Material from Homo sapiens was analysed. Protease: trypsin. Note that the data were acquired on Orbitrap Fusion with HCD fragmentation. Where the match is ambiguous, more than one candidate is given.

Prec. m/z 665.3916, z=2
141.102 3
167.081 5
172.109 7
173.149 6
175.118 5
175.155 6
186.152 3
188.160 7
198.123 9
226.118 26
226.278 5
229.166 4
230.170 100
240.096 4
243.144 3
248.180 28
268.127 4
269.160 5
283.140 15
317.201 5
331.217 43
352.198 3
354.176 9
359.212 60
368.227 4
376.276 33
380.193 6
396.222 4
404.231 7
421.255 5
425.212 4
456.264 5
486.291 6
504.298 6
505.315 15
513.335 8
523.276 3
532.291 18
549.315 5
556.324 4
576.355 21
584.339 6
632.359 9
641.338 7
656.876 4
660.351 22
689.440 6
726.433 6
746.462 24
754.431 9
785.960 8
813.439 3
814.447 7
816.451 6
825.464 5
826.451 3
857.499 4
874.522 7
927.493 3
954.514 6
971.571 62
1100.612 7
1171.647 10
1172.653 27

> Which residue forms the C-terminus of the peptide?
Lysine, K.

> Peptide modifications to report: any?
Yes. Modification entry: a TMT 6/10/11-plex tag on the N-terminus and a TMT 6/10/11-plex tag on K8.

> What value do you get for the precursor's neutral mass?
1328.769 Da, i.e. (m/z − 1.00728) × 2.

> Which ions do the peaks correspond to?
376.276 [y1] | 505.315 [y2] | 576.355 [y3] | 689.440 [y4] | 746.462 [y5] | 874.522 [y6] | 971.571 [y7] | 486.291 [y7^2] | 359.212 [b1] | 456.264 [b2] | 641.338 [b4] | 754.431 [b5] | 825.464 [b6] | 954.514 [b7] | 857.499 [y6-NH3] | 331.217 [a1] | 556.324 [a3] | 726.433 [a5] | 656.876 [prec-NH3^2] | 198.123 [internal PQ-CO] | 226.118 [internal PQ] | 283.140 [internal PQG] | 396.222 [internal PQGL] | 230.170 [intact tag]

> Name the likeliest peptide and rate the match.
[TMT6plex]-EPQGLAEK[TMT6plex]
Certainty: very strong
Also possible: nothing close

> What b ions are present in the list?
b1, b2, b4, b5, b6 and b7.

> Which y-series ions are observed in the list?
y1, y2, y3, y4, y5, y6 and y7.